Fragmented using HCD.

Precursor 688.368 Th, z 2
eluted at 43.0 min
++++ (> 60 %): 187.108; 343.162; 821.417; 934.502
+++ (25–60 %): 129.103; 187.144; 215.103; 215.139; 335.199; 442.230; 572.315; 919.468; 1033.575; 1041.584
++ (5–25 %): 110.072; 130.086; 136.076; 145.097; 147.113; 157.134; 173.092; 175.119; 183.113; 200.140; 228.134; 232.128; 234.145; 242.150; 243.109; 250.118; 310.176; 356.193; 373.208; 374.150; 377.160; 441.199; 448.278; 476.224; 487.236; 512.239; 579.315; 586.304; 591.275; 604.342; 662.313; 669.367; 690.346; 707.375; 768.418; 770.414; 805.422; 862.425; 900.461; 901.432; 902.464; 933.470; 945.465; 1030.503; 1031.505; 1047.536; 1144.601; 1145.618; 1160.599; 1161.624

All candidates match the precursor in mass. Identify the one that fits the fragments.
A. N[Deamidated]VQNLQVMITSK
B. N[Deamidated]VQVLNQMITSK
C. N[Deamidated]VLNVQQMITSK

The peptide is N[Deamidated]VQVLNQMITSK (B).

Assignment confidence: confident
Ions assigned:
- y_1-18, 129.103
- y_1-17, 130.086
- y_1, 147.113
- a_2, 187.108
- internal IT-28, 187.144
- internal VQ-28, 200.140
- b_2, 215.103
- internal IT, 215.139
- internal VQ, 228.134
- y_2, 234.145
- internal NQ, 243.109
- y_3, 335.199
- b_3, 343.162
- internal LNQ, 356.193
- internal NQM, 374.150
- b_4, 442.230
- y_4, 448.278
- internal LNQM, 487.236
- y_10-18^2, 572.315
- y_5, 579.315
- b_6, 669.367
- y_6-17, 690.346
- y_6, 707.375
- y_7, 821.417
- y_8, 934.502
- y_9, 1033.575
- y_10-17, 1144.601
- y_10, 1161.624